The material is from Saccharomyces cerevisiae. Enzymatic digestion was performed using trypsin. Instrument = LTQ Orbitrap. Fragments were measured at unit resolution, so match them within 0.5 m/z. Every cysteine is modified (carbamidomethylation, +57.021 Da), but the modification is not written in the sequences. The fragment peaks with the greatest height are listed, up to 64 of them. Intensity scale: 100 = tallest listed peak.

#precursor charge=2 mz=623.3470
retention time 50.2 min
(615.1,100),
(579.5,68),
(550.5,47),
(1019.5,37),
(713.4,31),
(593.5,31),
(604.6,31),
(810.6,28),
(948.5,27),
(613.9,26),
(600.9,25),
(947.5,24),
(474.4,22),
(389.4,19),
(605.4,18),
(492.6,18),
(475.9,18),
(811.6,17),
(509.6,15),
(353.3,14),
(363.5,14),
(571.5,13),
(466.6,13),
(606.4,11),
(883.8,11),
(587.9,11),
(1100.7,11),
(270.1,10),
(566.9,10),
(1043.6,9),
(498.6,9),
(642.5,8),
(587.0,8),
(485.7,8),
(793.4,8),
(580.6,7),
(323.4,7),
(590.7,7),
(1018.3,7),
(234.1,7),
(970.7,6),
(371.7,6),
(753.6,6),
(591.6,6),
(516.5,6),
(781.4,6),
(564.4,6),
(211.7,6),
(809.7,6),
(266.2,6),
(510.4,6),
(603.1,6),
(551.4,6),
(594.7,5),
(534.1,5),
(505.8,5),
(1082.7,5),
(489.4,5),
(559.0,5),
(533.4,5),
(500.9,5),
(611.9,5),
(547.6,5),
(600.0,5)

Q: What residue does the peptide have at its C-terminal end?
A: The residue is lysine (K).

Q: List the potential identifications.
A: NIAHGPFWLGK(+6.02) [99%]

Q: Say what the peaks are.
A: y3 = 323.4, y6 = 753.6, y7 = 810.6, y8 = 947.5, y8++ = 474.4, y7-NH3 = 793.4, y7 13C = 811.6

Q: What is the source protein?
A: Choline transporter (HNM1, P19807), residues 449 to 459.

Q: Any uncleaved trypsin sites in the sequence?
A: No missed sites.